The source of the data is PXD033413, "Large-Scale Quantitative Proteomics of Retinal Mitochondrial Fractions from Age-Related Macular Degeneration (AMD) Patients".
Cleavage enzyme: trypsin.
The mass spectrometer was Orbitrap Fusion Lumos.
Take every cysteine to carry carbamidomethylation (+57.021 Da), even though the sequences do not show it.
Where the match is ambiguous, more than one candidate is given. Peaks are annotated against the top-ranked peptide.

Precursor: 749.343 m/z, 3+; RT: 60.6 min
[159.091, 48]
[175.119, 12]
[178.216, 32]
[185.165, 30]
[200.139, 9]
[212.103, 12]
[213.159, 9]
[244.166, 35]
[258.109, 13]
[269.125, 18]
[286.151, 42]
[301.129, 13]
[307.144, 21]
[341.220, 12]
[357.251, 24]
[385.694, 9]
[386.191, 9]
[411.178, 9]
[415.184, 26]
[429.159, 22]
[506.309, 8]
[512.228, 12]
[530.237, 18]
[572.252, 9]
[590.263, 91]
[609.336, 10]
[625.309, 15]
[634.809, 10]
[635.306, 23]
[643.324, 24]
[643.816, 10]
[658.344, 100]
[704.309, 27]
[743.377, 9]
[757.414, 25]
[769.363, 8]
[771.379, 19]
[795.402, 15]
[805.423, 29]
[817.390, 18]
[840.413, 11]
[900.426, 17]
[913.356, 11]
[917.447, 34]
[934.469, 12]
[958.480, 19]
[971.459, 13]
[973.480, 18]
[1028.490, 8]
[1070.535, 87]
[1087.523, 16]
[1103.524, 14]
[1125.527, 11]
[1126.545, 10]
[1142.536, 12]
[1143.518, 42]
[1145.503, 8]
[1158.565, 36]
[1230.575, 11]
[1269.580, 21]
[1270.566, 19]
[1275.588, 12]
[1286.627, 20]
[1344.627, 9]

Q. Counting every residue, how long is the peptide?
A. The peptide is 19 residues long.

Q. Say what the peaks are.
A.
y2 +PK	244.17
y6	658.34
y7 +V	757.41
y8 +C	917.45
y9 +W	1103.52
y11 +GD	1275.59
b2 +HY	301.13
b4 +QT	530.24
b5 +I	643.32
b6 +Q	771.38
b6++	386.19
b7 +E	900.43
b8 +A	971.46
b9 +G	1028.49
b10 +D	1143.52
b10++	572.25
b3-H2O	411.18
b4-H2O	512.23
b5-H2O	625.31
internal EAG	258.11
internal PSTE	415.18
imm W	159.09

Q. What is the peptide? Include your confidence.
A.
  HYQTIQEAGDWCVPSTEPK, 0.99